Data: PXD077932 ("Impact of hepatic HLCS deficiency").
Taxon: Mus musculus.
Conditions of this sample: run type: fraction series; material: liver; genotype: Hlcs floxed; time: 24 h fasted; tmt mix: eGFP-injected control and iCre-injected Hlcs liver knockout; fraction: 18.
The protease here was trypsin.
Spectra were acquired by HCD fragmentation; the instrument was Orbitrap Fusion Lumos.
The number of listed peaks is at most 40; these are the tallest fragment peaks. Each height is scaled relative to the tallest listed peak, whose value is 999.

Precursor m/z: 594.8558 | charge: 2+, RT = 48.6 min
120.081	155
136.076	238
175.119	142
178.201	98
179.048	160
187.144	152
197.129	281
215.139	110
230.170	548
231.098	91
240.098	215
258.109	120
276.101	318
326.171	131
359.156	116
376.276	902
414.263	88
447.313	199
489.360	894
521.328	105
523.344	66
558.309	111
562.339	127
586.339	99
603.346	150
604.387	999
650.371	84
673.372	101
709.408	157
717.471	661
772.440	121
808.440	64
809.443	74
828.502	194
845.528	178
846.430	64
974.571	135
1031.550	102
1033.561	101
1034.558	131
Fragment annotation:
376.276  y1+ +K(tmt)
489.360  y2+ +L
604.387  y3+ +D
717.471  y4+ +L
845.528  y5+ +Q
974.571  y6+ +E
215.139  b2+ +LT
828.502  y5-NH3+
414.263  y5-H2O++
197.129  b2-H2O+
326.171  b3-H2O+
187.144  a2+
586.339  p-NH3++
231.098  int. TE
240.098  int. EQ-H2O
258.109  int. EQ
359.156  int. TEQ
230.170  whole tag
Match: LTEQLDLK(tmt) (prob. 0.99)
Bond coverage: 6 of 7
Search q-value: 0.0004
Organism: Mus musculus
Residues whose order the peaks leave open: L1-T2